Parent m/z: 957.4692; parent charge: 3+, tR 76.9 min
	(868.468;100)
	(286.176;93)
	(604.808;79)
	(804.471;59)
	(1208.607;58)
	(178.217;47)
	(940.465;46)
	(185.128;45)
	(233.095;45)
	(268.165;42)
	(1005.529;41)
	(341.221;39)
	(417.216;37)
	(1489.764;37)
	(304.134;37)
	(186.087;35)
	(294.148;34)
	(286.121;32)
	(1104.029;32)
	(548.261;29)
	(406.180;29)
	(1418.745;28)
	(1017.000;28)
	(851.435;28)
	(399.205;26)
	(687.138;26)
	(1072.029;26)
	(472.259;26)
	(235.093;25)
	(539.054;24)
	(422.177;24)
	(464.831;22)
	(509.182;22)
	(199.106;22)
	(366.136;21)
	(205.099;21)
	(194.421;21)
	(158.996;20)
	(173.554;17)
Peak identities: 294.148: y2 +M[Oxidation]K | 868.468: y7 | 1005.529: y8 +H | 1418.745: y13 | 185.128: b2 +LA | 286.176: b3 +T | 417.216: b4 +M | 548.261: b5 +M | 804.471: y7-CH4SO | 851.435: y7-NH3 | 1104.029: y20-NH3++ | 268.165: b3-H2O | 399.205: b4-H2O | 186.087: int AGG | 286.121: int ATM-H2O | 304.134: int ATM | 341.221: int LNL
Peptide call: LATMMVQGQEYEAGGSVIHPLNLHM[Oxidation]K [90%]
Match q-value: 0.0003; Source protein: Prenylcysteine oxidase 1 (PCYOX1, Q9UHG3); Location: 75-100; Observed mass: 2869.386 Da; Stretches of unproven order: L1-A2, V6-A13, G14-I18, P20-H24, M25-K26

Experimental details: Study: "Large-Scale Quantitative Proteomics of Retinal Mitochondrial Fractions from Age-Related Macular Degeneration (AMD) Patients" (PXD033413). Sample species: Homo sapiens. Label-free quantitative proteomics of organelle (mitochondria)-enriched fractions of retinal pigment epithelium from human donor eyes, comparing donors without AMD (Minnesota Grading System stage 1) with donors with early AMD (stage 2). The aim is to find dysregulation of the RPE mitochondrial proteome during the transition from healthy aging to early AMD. Digestion enzyme: trypsin. Run on Orbitrap Fusion Lumos.